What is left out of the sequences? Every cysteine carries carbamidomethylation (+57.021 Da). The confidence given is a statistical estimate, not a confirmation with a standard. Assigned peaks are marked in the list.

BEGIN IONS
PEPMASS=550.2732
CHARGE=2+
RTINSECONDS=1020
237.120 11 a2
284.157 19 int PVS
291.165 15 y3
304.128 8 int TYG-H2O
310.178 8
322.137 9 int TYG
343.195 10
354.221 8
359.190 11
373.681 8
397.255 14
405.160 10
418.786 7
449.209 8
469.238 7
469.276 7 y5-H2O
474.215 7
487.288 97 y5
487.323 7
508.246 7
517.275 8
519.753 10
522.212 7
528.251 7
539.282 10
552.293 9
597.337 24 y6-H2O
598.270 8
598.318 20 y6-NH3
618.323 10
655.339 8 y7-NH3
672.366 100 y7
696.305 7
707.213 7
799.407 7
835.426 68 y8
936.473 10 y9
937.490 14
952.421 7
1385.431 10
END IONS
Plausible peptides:
1. YTYGQPVSGK (very strong, 99%)
Intensity explained: 63%; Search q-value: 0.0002; Observed mass: 1098.532 Da; Residues whose order the peaks leave open: G4-Q5, P6-V7, S8-K10

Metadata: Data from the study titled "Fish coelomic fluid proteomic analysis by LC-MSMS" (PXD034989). The study characterises the proteome of rainbow trout coelomic fluid and looks for proteins that explain why salmonid eggs stay viable after ovulation. Coelomic fluid from three salmonid species was compared with ovarian fluid from non-salmonid fishes. Rainbow trout coelomic fluid was also fractionated by gel filtration and anion exchange, and the fractions that preserved egg viability were analysed. Cleaved with trypsin. Instrument of acquisition: timsTOF Pro.